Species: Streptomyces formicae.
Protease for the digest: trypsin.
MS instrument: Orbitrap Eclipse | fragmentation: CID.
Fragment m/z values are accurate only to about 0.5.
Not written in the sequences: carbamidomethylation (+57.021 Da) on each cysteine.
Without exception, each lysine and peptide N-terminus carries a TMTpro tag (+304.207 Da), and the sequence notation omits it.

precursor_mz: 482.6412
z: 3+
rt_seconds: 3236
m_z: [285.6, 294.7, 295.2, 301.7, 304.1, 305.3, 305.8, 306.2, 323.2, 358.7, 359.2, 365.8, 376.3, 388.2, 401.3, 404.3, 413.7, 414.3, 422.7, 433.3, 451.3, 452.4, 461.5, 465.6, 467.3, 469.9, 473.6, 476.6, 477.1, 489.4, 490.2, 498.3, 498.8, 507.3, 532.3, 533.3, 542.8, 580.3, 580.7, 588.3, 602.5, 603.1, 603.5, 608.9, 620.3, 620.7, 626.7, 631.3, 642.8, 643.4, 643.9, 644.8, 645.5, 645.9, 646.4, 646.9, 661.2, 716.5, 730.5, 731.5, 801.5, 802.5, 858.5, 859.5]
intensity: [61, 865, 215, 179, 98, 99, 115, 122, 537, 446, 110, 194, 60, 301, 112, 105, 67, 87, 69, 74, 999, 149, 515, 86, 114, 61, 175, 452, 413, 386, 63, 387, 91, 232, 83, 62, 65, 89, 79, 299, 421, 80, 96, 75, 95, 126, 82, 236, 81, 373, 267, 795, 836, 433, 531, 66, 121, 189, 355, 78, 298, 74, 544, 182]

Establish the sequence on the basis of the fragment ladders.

The 3+ precursor ion, m/z 482.6412, has neutral mass 1444.902 Da.

Stepping through the y ions from the C-terminus, beginning from water plus a proton (19.018):
y1 451.3: +432.3 = K(+304.21)
y2 588.3: +137.0 = H
y3 645.5: +57.2 = G
y4 716.5: +71.0 = A
Spacing between the final y ion and MH+: 729.4 = an unassigned stretch

For the b series, read from the N-terminus and start from a proton (1.007):
b1 376.3: +375.3 = A with the terminal +304.21
b2 489.4: +113.1 = L/I
b3 602.5: +113.1 = L/I
b4 730.5: +128.0 = Q
b5 801.5: +71.0 = A
b6 858.5: +57.0 = G
The last b ion falls 569.4 short of MH+ minus water, which corresponds to a gap that may be H + K(+304.21) (this step gives no order)

We match the spectrum to ALLQAGHK, calculated mass 1444.901 Da. These steps cannot tell L from I.

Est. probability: 99%
What each peak is:
* 451.3 = y1
* 294.7 = y2++
* 645.5 = y3
* 858.5 = b6
* 323.2 = y3++
* 476.6 = parent-H2O+++
* 358.7 = y4++
* 602.5 = b3
* 498.3 = b7++
* 489.4 = b2
* 730.5 = b4
* 588.3 = y2
* 801.5 = b5
* 365.8 = b4++
* 716.5 = y4
* 859.5 = b6 13C
* 452.4 = y1 13C
* 401.3 = b5++
* 731.5 = b4 13C
* 433.3 = y1-H2O
* 802.5 = b5 13C
* 422.7 = y5++
* 490.2 = b2 13C
* 376.3 = b1